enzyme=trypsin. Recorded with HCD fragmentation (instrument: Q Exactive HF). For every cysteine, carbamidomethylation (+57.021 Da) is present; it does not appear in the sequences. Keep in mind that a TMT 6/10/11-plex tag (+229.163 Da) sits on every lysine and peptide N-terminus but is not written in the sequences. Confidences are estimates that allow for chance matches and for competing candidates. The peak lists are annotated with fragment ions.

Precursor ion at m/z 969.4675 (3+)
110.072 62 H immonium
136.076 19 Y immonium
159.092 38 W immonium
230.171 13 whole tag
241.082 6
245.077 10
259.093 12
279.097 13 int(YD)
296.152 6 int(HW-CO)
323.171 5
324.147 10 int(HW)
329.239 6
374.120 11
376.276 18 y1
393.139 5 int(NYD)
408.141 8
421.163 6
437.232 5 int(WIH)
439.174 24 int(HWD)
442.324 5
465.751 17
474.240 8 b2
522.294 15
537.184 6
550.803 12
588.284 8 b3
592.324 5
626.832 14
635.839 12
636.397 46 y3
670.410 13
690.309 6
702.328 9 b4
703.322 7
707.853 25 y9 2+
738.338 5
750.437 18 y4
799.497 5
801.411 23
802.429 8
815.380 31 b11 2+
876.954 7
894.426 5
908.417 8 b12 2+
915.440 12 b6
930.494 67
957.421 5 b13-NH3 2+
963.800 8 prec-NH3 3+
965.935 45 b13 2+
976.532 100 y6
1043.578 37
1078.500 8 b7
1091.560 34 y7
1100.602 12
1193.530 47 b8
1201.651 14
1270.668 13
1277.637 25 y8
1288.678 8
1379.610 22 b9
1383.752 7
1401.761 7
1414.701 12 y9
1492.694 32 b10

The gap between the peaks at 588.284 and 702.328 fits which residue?
The spacing of 114.044 matches asparagine (N), whose residue mass is 114.043.

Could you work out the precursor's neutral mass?
Multiplying (m/z − 1.00728) by 3 gives a neutral mass of 2905.381 Da.

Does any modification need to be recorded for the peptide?
Yes, the peptide bears deamidation on N2.

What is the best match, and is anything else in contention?
1) EN(+0.98)NNVNYDWIHWDPENPYK: 90%